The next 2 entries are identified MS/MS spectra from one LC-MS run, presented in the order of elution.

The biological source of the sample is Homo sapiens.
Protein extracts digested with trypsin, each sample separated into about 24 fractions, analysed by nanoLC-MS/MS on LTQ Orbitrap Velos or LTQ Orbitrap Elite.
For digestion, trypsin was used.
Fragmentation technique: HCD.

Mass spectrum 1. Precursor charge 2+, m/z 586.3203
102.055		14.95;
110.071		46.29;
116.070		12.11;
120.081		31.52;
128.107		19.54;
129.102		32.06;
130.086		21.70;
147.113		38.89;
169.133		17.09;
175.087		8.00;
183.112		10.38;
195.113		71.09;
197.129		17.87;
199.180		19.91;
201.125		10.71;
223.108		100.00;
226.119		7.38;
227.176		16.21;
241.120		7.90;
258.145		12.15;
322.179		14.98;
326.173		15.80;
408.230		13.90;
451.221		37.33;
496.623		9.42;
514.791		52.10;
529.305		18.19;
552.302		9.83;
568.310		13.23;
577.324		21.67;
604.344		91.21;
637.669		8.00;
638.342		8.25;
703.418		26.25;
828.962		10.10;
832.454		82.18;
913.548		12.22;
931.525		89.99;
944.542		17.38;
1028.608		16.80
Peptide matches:
  [Acetyl]-TPVEVPVGGFK (confidence 99%)
Formula: C55H86N12O16
Monoisotopic mass: 1170.6285 Da
Error: -2.1 ppm
Share of listed intensity explained: 65%
Peak identities:
102.06,imm(E)
116.07,a1
120.08,imm(F)
129.10,y1-18
130.09,y1-17
147.11,y1
169.13,int. PV-28
197.13,int. PV
223.11,b2-18
241.12,b2
322.18,b3-18
326.17,int. PVE
451.22,b4-18
514.79,y10^2
604.34,y6
703.42,y7
832.45,y8
931.53,y9

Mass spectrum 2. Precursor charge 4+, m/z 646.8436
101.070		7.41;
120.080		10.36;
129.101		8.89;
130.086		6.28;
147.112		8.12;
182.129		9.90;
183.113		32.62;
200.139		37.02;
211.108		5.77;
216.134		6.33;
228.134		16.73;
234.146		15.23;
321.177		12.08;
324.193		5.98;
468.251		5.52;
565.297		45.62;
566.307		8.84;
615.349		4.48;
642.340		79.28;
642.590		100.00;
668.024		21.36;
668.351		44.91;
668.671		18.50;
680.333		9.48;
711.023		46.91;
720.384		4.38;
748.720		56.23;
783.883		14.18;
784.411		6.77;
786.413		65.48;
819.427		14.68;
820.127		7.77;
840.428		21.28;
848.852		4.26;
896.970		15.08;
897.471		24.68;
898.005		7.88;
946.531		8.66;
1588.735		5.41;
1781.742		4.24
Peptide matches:
  QVIIQGFRSYRDQTIVDPFSSK (confidence 99%)
Formula: C116H182N32O35
Monoisotopic mass: 2583.3445 Da
Error: +0.3 ppm
Share of listed intensity explained: 74%
Peak identities:
101.07,a1
120.08,imm(F)
129.10,y1-18
130.09,y1-17
147.11,y1
200.14,a2
211.11,b2-17
216.13,y2-18
228.13,b2
234.15,y2
321.18,y3
324.19,b3-17
468.25,y4
565.30,y5
642.34,precursor-18^4
642.59,precursor-17^4
668.35,y17^3
680.33,y6
711.02,y18^3
748.72,y19^3
784.41,b20^3
786.41,y20^3
819.43,y21^3